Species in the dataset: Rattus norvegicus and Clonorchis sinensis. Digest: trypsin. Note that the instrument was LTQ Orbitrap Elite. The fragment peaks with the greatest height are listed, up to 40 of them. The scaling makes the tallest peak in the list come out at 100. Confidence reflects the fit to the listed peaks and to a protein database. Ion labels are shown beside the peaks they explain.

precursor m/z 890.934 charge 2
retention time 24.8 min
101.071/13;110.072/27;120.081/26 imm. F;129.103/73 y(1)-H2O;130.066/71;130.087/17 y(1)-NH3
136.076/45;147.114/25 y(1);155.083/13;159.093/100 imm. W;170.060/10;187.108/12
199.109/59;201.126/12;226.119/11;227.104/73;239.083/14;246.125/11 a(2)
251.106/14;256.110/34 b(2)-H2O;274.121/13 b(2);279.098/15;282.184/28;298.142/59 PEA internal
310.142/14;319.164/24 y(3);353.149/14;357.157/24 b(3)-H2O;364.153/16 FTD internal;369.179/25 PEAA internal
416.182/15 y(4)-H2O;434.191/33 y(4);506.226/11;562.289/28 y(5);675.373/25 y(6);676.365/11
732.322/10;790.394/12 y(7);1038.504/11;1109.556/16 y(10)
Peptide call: WSTPEAAFTDLKDGDK
Certainty: confident, 99%
Monoisotopic mass: 1779.8315 Da | Share of listed intensity explained: 54% | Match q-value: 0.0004 | Source protein: Carnitine O-acetyltransferase mitochondrial (CSKR_100337, A0A419PDQ2) | Location: 49-64